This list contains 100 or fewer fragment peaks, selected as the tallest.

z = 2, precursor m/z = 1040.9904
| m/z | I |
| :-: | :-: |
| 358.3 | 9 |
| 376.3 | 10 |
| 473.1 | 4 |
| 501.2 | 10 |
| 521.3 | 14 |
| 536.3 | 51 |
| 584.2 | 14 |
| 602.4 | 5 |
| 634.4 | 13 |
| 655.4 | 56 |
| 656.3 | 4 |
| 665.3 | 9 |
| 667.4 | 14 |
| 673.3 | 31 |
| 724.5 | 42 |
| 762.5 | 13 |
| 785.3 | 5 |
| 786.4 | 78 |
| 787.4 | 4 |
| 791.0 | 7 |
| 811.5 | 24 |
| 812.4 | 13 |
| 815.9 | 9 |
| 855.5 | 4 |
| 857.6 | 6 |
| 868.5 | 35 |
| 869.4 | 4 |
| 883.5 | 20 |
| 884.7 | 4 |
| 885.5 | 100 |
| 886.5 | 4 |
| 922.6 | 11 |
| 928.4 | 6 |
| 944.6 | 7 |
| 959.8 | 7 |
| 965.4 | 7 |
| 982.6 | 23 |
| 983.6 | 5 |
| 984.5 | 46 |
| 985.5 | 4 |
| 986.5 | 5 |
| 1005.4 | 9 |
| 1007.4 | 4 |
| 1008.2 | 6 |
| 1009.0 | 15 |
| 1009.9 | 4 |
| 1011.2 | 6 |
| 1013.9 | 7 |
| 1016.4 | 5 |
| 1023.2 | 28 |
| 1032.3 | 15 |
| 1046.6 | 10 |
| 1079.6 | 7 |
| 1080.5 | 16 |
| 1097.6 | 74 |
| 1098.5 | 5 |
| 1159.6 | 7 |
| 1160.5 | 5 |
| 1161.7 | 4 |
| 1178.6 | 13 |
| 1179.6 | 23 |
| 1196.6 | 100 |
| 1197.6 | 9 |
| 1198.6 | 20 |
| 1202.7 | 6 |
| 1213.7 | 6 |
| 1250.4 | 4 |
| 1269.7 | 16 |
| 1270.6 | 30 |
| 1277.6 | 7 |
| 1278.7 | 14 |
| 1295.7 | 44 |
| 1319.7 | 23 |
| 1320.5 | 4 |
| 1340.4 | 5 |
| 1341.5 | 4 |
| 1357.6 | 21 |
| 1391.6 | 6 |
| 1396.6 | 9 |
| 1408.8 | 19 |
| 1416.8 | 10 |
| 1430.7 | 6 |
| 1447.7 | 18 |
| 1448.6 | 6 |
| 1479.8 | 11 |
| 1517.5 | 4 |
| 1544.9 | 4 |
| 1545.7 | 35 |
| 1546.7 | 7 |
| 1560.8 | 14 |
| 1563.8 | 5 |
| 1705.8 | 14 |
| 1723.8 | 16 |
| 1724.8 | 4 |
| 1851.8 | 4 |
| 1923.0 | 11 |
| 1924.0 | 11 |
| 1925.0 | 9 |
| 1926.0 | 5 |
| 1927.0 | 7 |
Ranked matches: {"[+42.0106]-DDDTAVLIVDNGSGMC[+57.0215]K[+229.1629]": 0.50, "[+42.0106]-DDDTAVLVIDNGSGMC[+57.0215]K[+229.1629]": 0.20}
The peaks leave doubt about the order of one residue pair.
Fragment ions for the leading candidate: 358.3 y1-H2O; 376.3 y1; 536.3 y2; 655.4 y10++; 667.4 y3; 724.5 y4; 811.5 y5; 812.4 y5 isotope; 857.6 a8; 868.5 y6; 869.4 y6 isotope; 885.5 b8; 886.5 b8 isotope; 965.4 y7-NH3; 982.6 y7; 983.6 y7 isotope; 984.5 b9; 985.5 b9 isotope; 1032.3 parent-H2O++; 1079.6 y8-H2O; 1080.5 y8-NH3; 1097.6 y8; 1098.5 y8 isotope; 1178.6 y9-H2O; 1179.6 y9-NH3; 1196.6 y9; 1197.6 y9 isotope; 1213.7 b11; 1270.6 b12; 1357.6 b13; 1396.6 b14-H2O; 1545.7 b15; 1546.7 b15 isotope; 1705.8 b16; 1924.0 y16; 1925.0 y16 isotope

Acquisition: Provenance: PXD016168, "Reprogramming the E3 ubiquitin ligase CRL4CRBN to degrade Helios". Source species: Homo sapiens. Conditions of this sample: run type: fraction series; strain: Jurkat; material: cells; health: T-cell acute lymphoblastic leukemia cell line; time: 4 hours; tmt channels: vehicle (DMSO) x3, ALV1 1 µM, ALV2 1 µM; fraction: 8. Digest: trypsin. Instrument: Orbitrap Fusion Lumos, CID. Expect fragment mass errors of up to 0.5 m/z.